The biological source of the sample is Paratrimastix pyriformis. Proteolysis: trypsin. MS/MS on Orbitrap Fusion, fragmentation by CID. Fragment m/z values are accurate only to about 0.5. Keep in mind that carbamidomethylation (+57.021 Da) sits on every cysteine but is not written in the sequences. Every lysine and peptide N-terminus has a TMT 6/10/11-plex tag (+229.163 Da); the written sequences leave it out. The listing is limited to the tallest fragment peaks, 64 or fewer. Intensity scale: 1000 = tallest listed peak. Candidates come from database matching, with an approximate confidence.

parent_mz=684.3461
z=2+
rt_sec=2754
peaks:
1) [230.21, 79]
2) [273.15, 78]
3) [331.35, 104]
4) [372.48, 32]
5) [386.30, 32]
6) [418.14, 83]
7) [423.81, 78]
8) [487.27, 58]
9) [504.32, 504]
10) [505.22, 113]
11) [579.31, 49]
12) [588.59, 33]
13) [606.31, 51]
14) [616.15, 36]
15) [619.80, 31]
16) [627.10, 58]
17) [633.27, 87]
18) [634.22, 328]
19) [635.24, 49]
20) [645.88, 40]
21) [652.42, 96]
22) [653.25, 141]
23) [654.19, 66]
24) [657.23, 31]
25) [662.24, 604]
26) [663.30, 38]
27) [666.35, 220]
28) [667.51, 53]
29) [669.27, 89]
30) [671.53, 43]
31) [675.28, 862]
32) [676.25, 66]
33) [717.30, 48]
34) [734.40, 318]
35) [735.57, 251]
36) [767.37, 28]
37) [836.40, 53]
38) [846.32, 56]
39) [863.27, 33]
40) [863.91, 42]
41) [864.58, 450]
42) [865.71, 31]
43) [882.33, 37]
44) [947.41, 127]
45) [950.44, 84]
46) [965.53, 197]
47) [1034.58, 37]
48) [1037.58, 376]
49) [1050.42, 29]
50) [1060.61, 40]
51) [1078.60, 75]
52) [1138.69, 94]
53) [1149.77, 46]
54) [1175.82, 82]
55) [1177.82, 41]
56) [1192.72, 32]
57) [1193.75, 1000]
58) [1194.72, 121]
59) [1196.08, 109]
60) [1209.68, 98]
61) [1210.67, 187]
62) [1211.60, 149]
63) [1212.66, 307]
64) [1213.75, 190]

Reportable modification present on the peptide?
Negative.

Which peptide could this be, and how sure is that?
TSSETETLDR 99%

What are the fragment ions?
- 273.15: y2-NH3
- 331.35: b1
- 386.30: y3-NH3
- 418.14: b2
- 504.32: y4
- 606.31: a4
- 633.27: y5
- 634.22: b4
- 635.24: b4 13C
- 675.28: parent-H2O++
- 734.40: y6
- 864.58: b6
- 865.71: b6 13C
- 947.41: b7-H2O
- 950.44: y8
- 965.53: b7
- 1037.58: y9
- 1060.61: b8-H2O
- 1078.60: b8
- 1175.82: b9-H2O
- 1193.75: b9
- 1194.72: b9 13C

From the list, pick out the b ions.
b1, b2, b4, b6, b7, b8 and b9.

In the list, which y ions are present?
y4, y5, y6, y8 and y9.